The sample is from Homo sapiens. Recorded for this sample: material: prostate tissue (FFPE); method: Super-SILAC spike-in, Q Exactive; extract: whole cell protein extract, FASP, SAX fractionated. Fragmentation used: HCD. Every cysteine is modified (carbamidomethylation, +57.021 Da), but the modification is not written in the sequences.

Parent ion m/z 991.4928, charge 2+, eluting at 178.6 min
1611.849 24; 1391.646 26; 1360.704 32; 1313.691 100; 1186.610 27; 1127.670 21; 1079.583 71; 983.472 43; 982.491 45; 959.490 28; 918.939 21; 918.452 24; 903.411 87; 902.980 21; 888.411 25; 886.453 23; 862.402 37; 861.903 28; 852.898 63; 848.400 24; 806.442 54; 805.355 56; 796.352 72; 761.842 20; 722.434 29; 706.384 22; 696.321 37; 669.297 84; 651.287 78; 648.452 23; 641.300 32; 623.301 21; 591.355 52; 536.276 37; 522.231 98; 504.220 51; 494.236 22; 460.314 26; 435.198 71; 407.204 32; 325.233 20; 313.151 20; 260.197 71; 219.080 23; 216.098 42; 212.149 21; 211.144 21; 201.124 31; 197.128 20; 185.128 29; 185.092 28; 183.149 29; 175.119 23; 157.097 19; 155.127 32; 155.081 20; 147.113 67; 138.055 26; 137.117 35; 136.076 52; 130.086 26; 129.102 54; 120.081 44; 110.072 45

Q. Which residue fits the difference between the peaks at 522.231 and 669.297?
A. A difference of 147.066 is observed; it matches phenylalanine (F), residue mass 147.068.

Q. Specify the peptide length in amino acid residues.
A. 17 amino acid residues.

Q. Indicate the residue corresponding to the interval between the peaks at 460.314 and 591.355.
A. Peak-to-peak difference 131.041; matches methionine (M), residue mass 131.040.

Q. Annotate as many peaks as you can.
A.
  1313.691 y11
  522.231 b5
  903.411 b8
  669.297 b6
  651.287 b6-H2O
  796.352 b14-H2O++
  1079.583 y9
  435.198 b4
  260.197 y2
  147.113 y1
  852.898 b15-H2O++
  805.355 b14++
  129.102 y1-H2O
  136.076 imm Y
  591.355 y5
  504.220 b5-H2O
  982.491 prec-H2O++
  110.072 imm H
  120.081 imm F
  696.321 b12++
  862.402 b15++ iso1
  407.204 a4
  641.300 a6
  201.124 int(SL)
  183.149 int(PL-CO)
  861.903 b15++
  1391.646 b12
  130.086 y1-NH3
  460.314 y4
  918.452 b16++
  219.080 int(MS)
  886.453 y15++
  494.236 a5
  706.384 y6
  211.144 int(PL)
  761.842 b13++

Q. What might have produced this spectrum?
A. [Gln->pyro-Glu]-QVSHSFPHPLYDMSLLK [secure]

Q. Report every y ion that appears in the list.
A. y1, y2, y4, y5, y6, y9, y11 and y15.